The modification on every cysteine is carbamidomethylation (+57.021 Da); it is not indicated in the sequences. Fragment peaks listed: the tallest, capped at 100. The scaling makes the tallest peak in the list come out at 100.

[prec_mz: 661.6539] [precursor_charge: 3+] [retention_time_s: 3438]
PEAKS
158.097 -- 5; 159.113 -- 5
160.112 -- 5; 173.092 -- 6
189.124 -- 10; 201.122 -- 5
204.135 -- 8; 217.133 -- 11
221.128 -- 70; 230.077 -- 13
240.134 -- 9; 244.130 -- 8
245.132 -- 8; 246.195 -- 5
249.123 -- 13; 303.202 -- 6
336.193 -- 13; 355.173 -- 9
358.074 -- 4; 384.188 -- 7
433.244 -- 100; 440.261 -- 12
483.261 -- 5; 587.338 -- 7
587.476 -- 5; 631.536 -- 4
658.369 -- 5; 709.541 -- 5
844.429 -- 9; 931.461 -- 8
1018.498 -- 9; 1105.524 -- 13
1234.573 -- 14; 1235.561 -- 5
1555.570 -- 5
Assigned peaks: y2 204.135, y3 303.202, y4 440.261, y5 587.338, y6 658.369, y8 844.429, y9 931.461, y10 1018.498, y11 1105.524, y12 1234.573, b2 249.123, a2 221.128, internal SGV 244.130
Best hit: TFSGVASVESSSGEAFHVGK
Reliability: 99%
Modifications: none
Formula: C86H131N23O31
Monoisotopic mass: 1981.9381 Da
Mass error: +0.9 ppm
Intensity explained: 43%
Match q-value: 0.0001
Species: Bos taurus
Specificity: one end was not made by the enzyme
Order not fixed by the main ion series: T1-F2, S3-V8, G13-E14, G19-K20

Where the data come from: Derived from Homo sapiens. Recorded for this sample: strain: SGBS; material: differentiating adipocytes (cells); treatment: adipogenic differentiation; extract: acetyl-lysine immunoaffinity enriched peptides. The proteins were cleaved with trypsin. Instrument for these spectra: Q Exactive HF.